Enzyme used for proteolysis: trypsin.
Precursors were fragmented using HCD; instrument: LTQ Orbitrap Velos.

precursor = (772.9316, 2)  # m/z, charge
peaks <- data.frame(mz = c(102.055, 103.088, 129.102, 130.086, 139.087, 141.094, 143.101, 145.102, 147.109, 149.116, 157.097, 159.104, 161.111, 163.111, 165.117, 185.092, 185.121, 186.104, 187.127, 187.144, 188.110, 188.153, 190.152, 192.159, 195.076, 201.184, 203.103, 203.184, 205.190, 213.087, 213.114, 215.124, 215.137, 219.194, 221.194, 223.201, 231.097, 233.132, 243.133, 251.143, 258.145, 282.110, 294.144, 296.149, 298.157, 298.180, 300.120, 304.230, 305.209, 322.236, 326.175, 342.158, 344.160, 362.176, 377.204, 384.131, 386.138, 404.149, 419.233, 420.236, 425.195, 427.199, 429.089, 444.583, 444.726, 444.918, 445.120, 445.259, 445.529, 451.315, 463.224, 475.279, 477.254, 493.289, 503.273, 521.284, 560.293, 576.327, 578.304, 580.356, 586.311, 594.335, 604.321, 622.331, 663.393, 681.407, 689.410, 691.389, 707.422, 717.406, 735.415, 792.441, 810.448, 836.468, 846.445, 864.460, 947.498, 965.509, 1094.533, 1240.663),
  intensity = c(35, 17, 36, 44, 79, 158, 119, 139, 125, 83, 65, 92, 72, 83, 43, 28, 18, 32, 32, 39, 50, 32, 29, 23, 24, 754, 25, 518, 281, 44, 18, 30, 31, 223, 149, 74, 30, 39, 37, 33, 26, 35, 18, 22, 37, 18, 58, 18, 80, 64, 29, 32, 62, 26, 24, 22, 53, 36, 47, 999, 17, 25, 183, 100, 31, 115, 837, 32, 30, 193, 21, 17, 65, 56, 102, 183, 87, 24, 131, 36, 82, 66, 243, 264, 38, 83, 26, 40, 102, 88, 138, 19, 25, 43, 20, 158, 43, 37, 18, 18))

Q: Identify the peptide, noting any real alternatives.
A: {"(itraq8)-DTTLETEK(itraq8)": "firm"}

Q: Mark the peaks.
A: immonium E 102.055; cleaved tag 305.209; b1 420.236; y1 451.315; a2 493.289; b2-H2O 503.273; b2 521.284; y2 580.356; a3 594.335; b3-H2O 604.321; b3 622.331; y3-H2O 663.393; y3 681.407; a4 707.422; b4-H2O 717.406; b4 735.415; y4-H2O 792.441; y4 810.448; a5 836.468; b5-H2O 846.445; b5 864.460; b6-H2O 947.498; b6 965.509; b7 1094.533